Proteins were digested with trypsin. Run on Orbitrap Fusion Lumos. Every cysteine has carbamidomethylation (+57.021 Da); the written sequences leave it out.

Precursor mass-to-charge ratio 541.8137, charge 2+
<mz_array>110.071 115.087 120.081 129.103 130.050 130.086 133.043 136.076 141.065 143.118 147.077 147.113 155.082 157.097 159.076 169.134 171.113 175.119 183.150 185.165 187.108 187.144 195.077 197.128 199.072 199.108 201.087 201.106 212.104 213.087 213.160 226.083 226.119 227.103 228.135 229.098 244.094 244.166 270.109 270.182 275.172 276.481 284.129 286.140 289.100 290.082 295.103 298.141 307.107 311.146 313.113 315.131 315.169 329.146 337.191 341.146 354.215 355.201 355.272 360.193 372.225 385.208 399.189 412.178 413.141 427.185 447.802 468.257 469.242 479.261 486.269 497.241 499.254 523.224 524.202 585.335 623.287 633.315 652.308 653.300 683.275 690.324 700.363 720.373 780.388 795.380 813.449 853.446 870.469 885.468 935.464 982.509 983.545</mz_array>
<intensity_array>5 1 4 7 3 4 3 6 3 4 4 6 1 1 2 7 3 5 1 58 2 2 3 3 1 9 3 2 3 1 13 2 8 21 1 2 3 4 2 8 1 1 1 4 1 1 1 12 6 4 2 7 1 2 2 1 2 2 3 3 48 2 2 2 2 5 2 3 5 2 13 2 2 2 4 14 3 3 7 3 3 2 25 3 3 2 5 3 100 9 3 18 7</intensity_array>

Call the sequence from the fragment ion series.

For the precursor at m/z 541.8137 in charge state 2+, the neutral mass is 1081.613 Da.

From the C-terminus, the y series, with water plus one proton (19.018) as its origin:
y1 147.113: +128.095 = K
y2 275.172: +128.059 = Q
y3 372.225: +97.053 = P
y4 486.269: +114.044 = N
y5 585.335: +99.066 = V
y6 700.363: +115.028 = D
y7 813.449: +113.086 = L/I
y8 870.469: +57.020 = G
y9 983.545: +113.076 = L/I
Step from the final y ion to the whole peptide (MH+): 99.08 = V

b ions, from the N-terminus, starting at a proton (1.007):
b2 213.160: +212.153 = a gap that may be L/I + V (this step gives no order)
b3 270.182: +57.022 = G

The peptide in the match is VIGIDVNPQK, at 1081.613 Da by calculation. The ladders do not distinguish L from I.

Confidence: 99%
Marked peaks:
- y1-H2O, 129.10
- y1-NH3, 130.09
- IG-CO internal, 143.12
- y1, 147.11
- IG internal, 171.11
- a2, 185.17
- NP internal, 212.10
- b2, 213.16
- PQ internal, 226.12
- b3, 270.18
- y2, 275.17
- GID internal, 286.14
- DVN internal, 329.15
- y3-H2O, 354.22
- y3-NH3, 355.20
- y3, 372.23
- GIDV internal, 385.21
- y4-H2O, 468.26
- y4-NH3, 469.24
- y4, 486.27
- y5, 585.34
- y6, 700.36
- y7, 813.45
- y8-NH3, 853.45
- y8, 870.47
- y9, 983.55